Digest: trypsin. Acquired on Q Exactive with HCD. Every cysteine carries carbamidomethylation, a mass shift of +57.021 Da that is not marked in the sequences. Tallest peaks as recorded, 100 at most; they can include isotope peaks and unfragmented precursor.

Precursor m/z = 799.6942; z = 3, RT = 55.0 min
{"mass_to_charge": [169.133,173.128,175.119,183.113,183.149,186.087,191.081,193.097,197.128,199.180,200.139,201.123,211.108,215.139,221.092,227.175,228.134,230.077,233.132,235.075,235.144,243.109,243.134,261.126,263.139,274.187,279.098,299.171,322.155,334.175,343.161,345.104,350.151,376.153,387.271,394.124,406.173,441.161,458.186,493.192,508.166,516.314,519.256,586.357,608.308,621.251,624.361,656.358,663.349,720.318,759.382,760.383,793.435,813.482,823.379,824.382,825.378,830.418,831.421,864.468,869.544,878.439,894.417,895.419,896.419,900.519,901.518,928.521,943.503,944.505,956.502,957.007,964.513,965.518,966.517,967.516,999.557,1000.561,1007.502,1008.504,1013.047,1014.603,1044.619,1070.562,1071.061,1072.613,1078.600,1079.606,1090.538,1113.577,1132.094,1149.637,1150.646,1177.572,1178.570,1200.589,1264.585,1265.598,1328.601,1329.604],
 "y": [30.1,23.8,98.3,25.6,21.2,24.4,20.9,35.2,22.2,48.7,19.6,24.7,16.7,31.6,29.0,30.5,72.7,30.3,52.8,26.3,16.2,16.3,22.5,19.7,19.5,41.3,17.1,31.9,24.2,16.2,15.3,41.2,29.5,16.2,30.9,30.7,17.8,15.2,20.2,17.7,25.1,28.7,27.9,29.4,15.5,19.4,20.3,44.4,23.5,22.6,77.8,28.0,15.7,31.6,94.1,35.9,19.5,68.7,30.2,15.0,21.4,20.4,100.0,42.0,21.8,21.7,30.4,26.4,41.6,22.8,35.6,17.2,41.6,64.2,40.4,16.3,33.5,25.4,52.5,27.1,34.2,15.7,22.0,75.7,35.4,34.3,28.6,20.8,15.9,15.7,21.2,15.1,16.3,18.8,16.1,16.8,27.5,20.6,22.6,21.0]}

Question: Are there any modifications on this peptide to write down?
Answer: Yes; oxidation on M11 and oxidation on M15.

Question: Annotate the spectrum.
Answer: 175.119 = y1, 200.139 = a2, 211.108 = b2-17, 228.134 = b2, 274.187 = y2, 343.161 = b3, 345.104 = internal NDD, 387.271 = y3, 394.124 = internal DDY, 441.161 = b4-17, 458.186 = b4, 493.192 = internal DDYV, 508.166 = internal NDDY, 516.314 = y4, 621.251 = b5, 663.349 = y5, 720.318 = b6, 759.382 = y6-64, 760.383 = y6-64 M+1, 823.379 = y6, 824.382 = y6 M+1, 825.378 = y6 M+2, 830.418 = y7-64, 831.421 = y7-64 M+1, 894.417 = y7, 895.419 = y7 M+1, 896.419 = y7 M+2, 943.503 = y8-64, 944.505 = y8-64 M+1, 1007.502 = y8, 1008.504 = y8 M+1, 1090.538 = y9-64, 1177.572 = y10-64, 1178.570 = y10-64 M+1, 1328.601 = y11, 1329.604 = y11 M+1

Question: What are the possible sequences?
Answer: LNDDYVYWSSM[Oxidation]LACM[Oxidation]ELVR
Certainty: very high
Other contenders: none

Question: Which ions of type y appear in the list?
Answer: y1, y2, y3, y4, y5, y6, y7, y8 and y11.